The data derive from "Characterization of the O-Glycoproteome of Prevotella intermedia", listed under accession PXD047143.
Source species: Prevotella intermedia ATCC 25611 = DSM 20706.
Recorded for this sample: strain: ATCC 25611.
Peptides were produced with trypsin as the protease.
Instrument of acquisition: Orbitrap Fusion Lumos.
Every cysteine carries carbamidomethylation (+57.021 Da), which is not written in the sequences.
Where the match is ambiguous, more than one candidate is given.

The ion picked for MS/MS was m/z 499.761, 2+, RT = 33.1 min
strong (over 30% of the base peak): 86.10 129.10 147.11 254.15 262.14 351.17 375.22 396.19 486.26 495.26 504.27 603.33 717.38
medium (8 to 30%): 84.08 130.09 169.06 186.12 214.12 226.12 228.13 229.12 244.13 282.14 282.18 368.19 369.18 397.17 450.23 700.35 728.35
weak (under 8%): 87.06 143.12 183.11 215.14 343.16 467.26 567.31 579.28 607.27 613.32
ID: (-18.01)-EGLNVELDK
P(correct): 75%
Alternatives: none
Fragment annotation: 84.08 [K-NH3 immonium] | 86.10 [L/I immonium] | 87.06 [N immonium] | 129.10 [y1-H2O+] | 130.09 [y1-NH3+] | 147.11 [y1+] | 169.06 [b2+] | 186.12 [int. NV-CO] | 214.12 [int. NV] | 228.13 [int. LN] | 229.12 [int. VE] | 244.13 [y2-H2O+] | 254.15 [a3+] | 262.14 [y2+] | 282.14 [b3+] | 343.16 [int. NVE] | 368.19 [a4+] | 375.22 [y3+] | 396.19 [b4+] | 467.26 [a5+] | 486.26 [y4-H2O+] | 495.26 [b5+] | 504.27 [y4+] | 603.33 [y5+] | 607.27 [b6-NH3+] | 700.35 [y6-NH3+] | 717.38 [y6+]